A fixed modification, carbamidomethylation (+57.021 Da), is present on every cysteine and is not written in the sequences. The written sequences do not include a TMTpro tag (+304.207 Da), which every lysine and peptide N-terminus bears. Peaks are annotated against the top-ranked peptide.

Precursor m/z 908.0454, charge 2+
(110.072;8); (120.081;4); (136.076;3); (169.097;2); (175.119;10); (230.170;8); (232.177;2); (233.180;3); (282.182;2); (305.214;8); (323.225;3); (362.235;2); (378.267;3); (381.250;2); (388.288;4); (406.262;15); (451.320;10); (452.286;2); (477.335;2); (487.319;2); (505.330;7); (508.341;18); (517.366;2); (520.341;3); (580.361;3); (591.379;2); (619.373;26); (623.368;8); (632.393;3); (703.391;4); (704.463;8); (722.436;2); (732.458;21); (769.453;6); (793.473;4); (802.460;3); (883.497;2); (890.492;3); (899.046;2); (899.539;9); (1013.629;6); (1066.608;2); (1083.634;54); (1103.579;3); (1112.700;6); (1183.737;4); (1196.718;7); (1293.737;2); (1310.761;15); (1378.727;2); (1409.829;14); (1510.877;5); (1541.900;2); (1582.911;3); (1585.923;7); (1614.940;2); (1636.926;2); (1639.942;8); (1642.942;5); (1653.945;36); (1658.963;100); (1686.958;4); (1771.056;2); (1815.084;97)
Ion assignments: {"y1+ +R": 175.119, "y6+": 703.391, "y7+ +V": 802.460, "y10+ +PAL": 1083.634, "y11+ +I": 1196.718, "y12+ +N": 1310.761, "y13+ +V": 1409.829, "b1+ +T": 406.262, "b2+ +V": 505.330, "b3+ +N": 619.373, "b4+ +I": 732.458, "b7+ +PAL": 1013.629, "b8+ +V": 1112.700, "b9+ +A": 1183.737, "b12+ +MNL": 1541.900, "y10-NH3+": 1066.608, "y12-NH3+": 1293.737, "b2-H2O+": 487.319, "a1+": 378.267, "a2+": 477.335, "a3+": 591.379, "a4+": 704.463, "p-H2O++": 899.046, "p-NH3++": 899.539, "p+": 1815.084, "int(IPA)": 282.182, "int(PALV)": 381.250, "int(PALVA)": 452.286, "intact tag": 305.214}
Candidates, best first:
1. TVNIPALVAMNLVR [0.99]
Calculated monoisotopic mass: 1814.0773 Da
Mass error: -0.6 ppm
Backbone bonds with an ion: 9 of 13

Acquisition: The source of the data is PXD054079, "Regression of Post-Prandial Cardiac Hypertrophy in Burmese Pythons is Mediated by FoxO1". Derived from Python bivittatus. Sample details: material: heart ventricle tissue; mixed: pooled feeding timepoints (TMT multiplex). Enzyme: trypsin. Note that the instrument was Q Exactive HF-X. The software merged each recognised isotope cluster into one peak at charge 1.